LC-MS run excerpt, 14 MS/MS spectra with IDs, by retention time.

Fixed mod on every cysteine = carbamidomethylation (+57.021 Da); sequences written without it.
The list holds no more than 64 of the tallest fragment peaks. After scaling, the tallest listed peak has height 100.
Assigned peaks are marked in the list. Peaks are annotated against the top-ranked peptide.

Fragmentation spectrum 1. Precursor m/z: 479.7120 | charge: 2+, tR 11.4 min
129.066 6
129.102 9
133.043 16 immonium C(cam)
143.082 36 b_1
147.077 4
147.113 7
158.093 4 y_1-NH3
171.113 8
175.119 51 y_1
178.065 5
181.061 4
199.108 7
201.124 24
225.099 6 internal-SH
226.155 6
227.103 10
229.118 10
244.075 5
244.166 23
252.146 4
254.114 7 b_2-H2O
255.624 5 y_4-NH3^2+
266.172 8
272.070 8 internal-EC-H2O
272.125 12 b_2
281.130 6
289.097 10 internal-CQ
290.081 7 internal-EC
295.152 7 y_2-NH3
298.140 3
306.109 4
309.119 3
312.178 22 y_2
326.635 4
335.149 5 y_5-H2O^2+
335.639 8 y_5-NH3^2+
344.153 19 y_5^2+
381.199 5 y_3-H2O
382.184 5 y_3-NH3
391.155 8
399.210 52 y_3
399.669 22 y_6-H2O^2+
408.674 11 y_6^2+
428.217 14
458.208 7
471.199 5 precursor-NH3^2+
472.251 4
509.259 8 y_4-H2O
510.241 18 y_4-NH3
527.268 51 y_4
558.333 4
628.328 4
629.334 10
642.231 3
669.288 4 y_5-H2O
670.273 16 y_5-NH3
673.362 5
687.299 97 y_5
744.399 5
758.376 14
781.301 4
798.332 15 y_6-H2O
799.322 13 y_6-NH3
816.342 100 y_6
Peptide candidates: {"(+43.01)-VECQSHR": "99%"}
Mods: carbamylation on the N-terminus
Mass error: +0.8 ppm
Explained intensity: 73%
Species: Homo sapiens
Measured neutral mass: 957.409 Da
Order not fixed by the main ion series: none

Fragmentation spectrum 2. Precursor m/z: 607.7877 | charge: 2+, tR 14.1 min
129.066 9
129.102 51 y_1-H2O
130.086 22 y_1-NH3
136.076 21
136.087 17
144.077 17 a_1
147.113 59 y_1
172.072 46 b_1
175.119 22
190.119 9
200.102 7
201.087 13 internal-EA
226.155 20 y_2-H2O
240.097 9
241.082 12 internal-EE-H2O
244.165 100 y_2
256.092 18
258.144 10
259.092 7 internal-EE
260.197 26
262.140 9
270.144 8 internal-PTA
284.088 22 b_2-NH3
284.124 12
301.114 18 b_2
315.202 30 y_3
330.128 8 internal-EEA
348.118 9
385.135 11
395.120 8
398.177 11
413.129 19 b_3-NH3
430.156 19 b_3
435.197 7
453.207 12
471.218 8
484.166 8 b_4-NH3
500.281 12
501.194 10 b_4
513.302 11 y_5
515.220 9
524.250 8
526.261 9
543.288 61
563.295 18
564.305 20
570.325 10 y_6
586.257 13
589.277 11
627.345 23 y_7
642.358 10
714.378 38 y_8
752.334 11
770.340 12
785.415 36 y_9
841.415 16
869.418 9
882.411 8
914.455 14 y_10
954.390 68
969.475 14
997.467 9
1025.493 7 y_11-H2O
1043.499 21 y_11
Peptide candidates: {"(+43.01)-QEEASGGPTAPK": "99%"}
Mods: carbamylation on the N-terminus
Mass error: +2.8 ppm
Explained intensity: 54%
Species: Homo sapiens
Measured neutral mass: 1213.561 Da
Order not fixed by the main ion series: P8-T9

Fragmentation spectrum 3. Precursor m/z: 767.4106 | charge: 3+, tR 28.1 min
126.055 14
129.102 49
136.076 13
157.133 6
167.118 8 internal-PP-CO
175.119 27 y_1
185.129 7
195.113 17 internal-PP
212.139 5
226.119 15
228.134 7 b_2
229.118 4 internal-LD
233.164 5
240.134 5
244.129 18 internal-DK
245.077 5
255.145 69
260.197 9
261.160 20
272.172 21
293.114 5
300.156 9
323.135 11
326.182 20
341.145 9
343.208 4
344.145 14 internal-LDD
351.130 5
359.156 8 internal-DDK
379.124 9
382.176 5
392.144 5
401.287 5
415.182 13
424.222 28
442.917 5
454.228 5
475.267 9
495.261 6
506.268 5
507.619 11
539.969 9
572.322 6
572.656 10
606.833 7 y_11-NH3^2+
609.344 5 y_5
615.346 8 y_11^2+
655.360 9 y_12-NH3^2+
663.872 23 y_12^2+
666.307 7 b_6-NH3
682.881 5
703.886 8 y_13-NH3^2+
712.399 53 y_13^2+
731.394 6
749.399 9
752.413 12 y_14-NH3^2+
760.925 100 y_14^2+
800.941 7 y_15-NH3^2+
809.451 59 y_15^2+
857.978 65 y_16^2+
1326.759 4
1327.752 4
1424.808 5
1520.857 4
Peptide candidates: {"(+43.01)-ALDDKPPPPPPPVGNRPSIHR": "90%"}
Mods: carbamylation on the N-terminus
Mass error: -3.7 ppm
Explained intensity: 50%
Species: Homo sapiens
Measured neutral mass: 2299.210 Da
Order not fixed by the main ion series: A1-L2, D3-K5, P11-R16, P17-H20

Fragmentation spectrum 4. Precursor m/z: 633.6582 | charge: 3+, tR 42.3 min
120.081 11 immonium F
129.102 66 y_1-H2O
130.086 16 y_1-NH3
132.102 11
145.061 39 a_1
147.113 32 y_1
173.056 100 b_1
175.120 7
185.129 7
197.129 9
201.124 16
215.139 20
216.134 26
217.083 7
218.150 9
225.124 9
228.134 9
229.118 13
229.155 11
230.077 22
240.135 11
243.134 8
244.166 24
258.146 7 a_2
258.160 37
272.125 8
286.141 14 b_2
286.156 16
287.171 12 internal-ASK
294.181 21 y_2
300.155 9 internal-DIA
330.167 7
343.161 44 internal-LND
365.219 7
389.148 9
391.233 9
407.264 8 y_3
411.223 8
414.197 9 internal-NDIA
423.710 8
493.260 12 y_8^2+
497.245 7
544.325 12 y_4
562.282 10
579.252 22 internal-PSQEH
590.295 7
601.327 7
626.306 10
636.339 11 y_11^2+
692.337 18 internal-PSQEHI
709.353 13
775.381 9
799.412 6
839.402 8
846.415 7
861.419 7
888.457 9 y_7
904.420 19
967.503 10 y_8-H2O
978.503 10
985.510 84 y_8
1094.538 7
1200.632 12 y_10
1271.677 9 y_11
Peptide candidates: {"(+43.01)-ELNDIASKPSQEHIFK": "99%"}
Mods: carbamylation on the N-terminus
Mass error: -0.3 ppm
Explained intensity: 56%
Species: Homo sapiens
Measured neutral mass: 1897.953 Da
Order not fixed by the main ion series: N3-I5, S7-K8, S10-E12

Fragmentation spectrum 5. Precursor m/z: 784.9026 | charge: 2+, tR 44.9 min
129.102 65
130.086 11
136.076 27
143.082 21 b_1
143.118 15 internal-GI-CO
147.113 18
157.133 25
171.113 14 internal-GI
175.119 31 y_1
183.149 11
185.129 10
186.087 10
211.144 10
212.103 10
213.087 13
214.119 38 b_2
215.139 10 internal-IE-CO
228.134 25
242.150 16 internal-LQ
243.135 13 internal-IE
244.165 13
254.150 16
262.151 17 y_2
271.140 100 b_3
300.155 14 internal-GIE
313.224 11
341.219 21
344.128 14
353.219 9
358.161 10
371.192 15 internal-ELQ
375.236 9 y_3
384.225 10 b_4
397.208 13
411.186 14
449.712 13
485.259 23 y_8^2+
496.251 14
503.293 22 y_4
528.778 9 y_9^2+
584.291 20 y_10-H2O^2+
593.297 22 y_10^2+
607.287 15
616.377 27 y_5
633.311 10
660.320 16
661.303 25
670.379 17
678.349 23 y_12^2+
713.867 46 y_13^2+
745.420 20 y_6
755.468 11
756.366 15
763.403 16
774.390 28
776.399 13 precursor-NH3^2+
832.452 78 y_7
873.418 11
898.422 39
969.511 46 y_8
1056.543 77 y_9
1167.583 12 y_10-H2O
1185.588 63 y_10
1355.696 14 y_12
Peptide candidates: {"(+43.01)-VAGIESHSELQISR": "99%"}
Mods: carbamylation on the N-terminus
Mass error: -3.0 ppm
Explained intensity: 59%
Species: Homo sapiens
Measured neutral mass: 1567.791 Da
Order not fixed by the main ion series: none

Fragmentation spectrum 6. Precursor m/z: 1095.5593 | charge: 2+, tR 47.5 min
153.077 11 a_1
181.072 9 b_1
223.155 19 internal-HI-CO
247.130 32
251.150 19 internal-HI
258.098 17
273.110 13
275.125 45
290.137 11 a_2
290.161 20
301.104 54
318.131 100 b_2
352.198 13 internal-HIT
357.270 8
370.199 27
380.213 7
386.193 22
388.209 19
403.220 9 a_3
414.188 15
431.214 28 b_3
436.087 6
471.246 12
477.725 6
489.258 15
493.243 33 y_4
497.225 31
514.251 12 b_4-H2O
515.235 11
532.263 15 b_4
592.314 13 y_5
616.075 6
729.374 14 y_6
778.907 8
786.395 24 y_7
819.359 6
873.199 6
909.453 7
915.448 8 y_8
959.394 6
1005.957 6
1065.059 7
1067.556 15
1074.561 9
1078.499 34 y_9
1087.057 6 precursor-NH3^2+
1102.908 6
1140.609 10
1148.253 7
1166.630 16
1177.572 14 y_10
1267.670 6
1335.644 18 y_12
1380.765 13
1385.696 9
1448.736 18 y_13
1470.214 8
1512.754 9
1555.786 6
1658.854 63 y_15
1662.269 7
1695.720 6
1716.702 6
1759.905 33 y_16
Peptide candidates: {"(+43.01)-HHITPLLSAVYEGHVSCVK": "99%"}
Mods: carbamylation on the N-terminus
Mass error: -0.5 ppm
Explained intensity: 49%
Species: Homo sapiens
Measured neutral mass: 2189.104 Da
Order not fixed by the main ion series: P5-L6, S8-A9, S16-K19

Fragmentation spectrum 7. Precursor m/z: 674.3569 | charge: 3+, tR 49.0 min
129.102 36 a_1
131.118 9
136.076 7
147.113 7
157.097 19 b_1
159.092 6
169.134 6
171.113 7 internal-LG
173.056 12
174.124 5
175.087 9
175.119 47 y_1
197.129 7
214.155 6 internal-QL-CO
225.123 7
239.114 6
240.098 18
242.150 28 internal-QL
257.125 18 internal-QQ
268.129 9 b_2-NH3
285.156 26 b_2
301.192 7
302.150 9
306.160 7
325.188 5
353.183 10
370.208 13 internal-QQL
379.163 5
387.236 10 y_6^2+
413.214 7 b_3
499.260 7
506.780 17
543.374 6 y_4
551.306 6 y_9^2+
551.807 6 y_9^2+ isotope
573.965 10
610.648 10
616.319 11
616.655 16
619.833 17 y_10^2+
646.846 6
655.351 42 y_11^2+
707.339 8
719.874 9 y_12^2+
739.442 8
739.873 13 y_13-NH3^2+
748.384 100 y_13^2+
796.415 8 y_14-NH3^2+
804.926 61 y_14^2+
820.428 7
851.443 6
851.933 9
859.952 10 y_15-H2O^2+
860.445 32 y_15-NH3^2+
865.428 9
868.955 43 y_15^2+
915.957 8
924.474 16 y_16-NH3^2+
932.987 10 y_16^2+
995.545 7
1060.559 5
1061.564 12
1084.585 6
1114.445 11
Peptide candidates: {"(+43.01)-LQQLGEAHQAETEVLRR": "99%"}
Mods: carbamylation on the N-terminus
Mass error: +1.9 ppm
Explained intensity: 66%
Species: Homo sapiens
Measured neutral mass: 2020.049 Da
Order not fixed by the main ion series: Q9-E11, T12-E13, V14-R16

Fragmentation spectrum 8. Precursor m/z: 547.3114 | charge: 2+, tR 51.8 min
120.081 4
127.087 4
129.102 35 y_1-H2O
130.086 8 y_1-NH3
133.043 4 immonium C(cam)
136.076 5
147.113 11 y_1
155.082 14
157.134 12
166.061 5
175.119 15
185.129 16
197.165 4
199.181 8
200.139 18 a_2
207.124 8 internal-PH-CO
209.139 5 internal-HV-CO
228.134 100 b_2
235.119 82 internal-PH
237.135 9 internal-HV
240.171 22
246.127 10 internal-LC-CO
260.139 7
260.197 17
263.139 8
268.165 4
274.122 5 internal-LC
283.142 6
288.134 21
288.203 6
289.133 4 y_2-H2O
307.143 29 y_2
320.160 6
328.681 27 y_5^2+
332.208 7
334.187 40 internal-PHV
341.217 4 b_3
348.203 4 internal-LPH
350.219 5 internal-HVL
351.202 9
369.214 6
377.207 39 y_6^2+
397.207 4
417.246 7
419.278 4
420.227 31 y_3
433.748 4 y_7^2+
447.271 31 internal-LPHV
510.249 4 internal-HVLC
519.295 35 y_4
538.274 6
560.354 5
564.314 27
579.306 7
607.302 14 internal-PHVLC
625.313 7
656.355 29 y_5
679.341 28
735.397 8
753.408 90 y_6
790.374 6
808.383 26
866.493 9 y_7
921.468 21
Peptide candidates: {"(+43.01)-ALLPHVLCK": "99%"}
Mods: carbamylation on the N-terminus
Mass error: -2.9 ppm
Explained intensity: 66%
Species: Homo sapiens
Measured neutral mass: 1092.608 Da
Order not fixed by the main ion series: A1-L2

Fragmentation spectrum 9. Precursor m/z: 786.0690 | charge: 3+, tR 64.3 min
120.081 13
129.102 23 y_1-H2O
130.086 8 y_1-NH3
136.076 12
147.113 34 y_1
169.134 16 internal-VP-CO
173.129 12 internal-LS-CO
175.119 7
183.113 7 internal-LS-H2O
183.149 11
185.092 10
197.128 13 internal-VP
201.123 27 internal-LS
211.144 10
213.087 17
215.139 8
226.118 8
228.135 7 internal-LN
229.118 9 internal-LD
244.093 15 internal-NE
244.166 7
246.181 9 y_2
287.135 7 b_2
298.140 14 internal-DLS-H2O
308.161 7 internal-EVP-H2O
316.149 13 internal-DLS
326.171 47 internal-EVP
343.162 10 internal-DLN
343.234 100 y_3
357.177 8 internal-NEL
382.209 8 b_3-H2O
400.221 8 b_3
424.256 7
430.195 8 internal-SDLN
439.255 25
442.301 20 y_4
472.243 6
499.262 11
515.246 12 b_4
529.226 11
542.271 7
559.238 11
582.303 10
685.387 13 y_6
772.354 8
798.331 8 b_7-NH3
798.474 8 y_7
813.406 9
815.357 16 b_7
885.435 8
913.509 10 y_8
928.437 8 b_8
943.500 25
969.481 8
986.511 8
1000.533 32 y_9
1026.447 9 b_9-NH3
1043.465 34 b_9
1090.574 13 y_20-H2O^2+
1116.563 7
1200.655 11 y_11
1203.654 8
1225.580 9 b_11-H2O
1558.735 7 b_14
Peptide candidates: {"(+43.01)-DKLDGNELDLSLSDLNEVPVK": "99%"}
Mods: carbamylation on the N-terminus
Mass error: +2.0 ppm
Explained intensity: 69%
Species: Homo sapiens
Measured neutral mass: 2355.185 Da
Order not fixed by the main ion series: D1-K2, G5-E7, S11-L12, N16-E17

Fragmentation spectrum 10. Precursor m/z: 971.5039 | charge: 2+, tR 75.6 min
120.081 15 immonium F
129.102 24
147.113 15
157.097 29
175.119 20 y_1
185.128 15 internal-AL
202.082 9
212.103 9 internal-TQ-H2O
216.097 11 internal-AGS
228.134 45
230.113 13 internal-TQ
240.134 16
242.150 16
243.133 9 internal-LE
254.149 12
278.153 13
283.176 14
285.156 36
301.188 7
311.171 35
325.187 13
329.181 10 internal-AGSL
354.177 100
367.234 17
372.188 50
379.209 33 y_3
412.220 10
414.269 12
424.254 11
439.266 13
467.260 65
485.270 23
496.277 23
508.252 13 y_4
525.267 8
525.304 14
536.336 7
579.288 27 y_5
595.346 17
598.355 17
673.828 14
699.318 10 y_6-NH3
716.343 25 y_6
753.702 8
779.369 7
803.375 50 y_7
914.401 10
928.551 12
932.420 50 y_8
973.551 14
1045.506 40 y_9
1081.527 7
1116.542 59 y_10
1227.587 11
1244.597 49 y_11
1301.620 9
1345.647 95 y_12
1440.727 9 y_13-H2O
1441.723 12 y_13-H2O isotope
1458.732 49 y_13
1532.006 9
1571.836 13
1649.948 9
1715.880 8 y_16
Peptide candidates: {"(+42.01)-LAGSLLTQALESHAEGFR": "99%"}
Mods: acetylation on the N-terminus
Mass error: -1.2 ppm
Explained intensity: 44%
Species: Homo sapiens
Measured neutral mass: 1940.993 Da
Order not fixed by the main ion series: L1-A2, G3-L5, G16-F17

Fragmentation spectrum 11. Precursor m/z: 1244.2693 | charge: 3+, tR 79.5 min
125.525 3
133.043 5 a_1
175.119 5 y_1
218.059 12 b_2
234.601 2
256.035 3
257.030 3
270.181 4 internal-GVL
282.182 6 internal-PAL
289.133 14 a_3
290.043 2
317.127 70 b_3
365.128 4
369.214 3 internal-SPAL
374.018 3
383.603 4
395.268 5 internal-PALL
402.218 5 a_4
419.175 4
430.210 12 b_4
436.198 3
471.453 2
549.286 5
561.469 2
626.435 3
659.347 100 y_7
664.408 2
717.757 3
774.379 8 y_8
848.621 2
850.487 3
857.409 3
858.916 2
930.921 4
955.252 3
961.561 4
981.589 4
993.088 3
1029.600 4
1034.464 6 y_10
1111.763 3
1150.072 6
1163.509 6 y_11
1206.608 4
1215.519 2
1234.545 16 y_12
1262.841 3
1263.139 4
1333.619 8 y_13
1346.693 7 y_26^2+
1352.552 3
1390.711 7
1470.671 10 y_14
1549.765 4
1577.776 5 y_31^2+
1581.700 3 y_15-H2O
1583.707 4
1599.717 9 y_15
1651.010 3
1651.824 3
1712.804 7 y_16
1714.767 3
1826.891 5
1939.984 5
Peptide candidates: {"CGVLFGGCTSPALLSQGSILLEHVAEMEDPSTGAAR": "90%"}
Mods: only the fixed ones
Mass error: +1.6 ppm
Explained intensity: 70%
Species: Homo sapiens
Measured neutral mass: 3729.786 Da
Order not fixed by the main ion series: C1-G2, G6-S10, P11-L20, M27-E28, P30-A35

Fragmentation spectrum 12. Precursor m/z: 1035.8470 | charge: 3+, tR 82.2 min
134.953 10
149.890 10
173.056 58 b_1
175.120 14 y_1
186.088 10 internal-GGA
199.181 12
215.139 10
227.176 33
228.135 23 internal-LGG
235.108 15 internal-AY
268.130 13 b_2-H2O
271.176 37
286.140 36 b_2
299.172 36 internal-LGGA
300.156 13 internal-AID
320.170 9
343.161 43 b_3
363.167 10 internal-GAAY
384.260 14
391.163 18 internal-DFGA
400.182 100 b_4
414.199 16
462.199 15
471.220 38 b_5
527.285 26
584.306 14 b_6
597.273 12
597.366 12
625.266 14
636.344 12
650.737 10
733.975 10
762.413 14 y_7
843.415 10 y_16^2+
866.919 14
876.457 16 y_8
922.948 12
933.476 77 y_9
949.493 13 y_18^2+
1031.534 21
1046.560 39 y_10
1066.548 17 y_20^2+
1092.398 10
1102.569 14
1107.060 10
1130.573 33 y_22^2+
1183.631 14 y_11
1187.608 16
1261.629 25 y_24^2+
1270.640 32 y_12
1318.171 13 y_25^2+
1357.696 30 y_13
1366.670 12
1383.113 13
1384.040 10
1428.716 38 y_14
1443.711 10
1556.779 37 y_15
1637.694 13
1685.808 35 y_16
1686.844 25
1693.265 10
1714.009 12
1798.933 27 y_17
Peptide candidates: {"(+43.01)-ELGGAIDFGAAYVLEQASSHIGNSTQATVR": "99%"}
Mods: carbamylation on the N-terminus
Mass error: +0.9 ppm
Explained intensity: 66%
Species: Homo sapiens
Measured neutral mass: 3104.519 Da
Order not fixed by the main ion series: D7-F8, G9-A10, A11-Y12, S24-V29

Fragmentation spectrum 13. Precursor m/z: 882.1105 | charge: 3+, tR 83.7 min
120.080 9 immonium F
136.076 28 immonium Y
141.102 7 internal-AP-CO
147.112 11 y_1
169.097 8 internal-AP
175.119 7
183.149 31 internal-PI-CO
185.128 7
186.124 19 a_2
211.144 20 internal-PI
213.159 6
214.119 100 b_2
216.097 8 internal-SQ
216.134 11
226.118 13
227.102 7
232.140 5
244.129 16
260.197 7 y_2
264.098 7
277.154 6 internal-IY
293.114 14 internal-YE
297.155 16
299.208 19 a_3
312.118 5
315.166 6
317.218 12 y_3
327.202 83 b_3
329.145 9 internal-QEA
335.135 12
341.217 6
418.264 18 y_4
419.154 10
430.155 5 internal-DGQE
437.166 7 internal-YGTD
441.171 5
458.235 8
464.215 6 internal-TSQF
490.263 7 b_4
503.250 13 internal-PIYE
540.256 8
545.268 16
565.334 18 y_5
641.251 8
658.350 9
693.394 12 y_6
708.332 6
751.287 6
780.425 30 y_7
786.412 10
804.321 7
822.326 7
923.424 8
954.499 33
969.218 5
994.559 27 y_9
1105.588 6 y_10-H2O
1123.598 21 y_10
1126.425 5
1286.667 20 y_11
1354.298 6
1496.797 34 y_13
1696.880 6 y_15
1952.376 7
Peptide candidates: {"(+43.01)-GIIYGTDGQEAPIYELTSQFTGLK": "99%"}
Mods: carbamylation on the N-terminus
Mass error: +1.1 ppm
Explained intensity: 68%
Species: Homo sapiens
Measured neutral mass: 2643.310 Da
Order not fixed by the main ion series: G1-I2, G5-Q9, E10-A11, P12-I13, L16-T17

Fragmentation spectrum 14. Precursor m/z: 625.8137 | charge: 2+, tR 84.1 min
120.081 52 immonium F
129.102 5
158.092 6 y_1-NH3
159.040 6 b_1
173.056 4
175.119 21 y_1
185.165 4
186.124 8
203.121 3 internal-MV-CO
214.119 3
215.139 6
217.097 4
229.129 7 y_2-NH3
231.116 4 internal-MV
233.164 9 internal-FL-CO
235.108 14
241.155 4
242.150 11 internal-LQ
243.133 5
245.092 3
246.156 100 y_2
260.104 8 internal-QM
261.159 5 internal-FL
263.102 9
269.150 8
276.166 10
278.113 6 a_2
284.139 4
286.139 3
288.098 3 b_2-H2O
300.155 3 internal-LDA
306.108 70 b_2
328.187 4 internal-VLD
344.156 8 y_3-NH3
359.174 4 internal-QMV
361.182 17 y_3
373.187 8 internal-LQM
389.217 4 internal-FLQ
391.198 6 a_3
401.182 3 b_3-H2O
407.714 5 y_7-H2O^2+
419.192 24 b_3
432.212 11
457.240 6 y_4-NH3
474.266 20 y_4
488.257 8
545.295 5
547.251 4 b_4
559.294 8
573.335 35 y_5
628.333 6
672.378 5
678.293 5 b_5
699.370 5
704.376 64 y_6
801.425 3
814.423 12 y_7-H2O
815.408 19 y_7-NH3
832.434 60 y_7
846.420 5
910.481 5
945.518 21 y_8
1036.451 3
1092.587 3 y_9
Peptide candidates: {"(+43.01)-DFLQMVLDAR": "99%"}
Mods: carbamylation on the N-terminus
Mass error: +0.3 ppm
Explained intensity: 80%
Species: Homo sapiens
Measured neutral mass: 1249.613 Da
Order not fixed by the main ion series: none

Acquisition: Sample origin: Homo sapiens. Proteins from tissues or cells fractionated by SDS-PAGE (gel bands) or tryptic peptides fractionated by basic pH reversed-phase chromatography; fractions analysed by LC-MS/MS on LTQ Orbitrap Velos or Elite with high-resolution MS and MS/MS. Conditions of this sample: clinical group: histologically normal; time: adult; material: monocytes; extract: basic reversed-phase peptide fractionation; method: basic reversed-phase fractionation, LTQ Orbitrap Elite; fraction: 04. The digesting enzyme was trypsin. The technique used to fragment the peptides was HCD.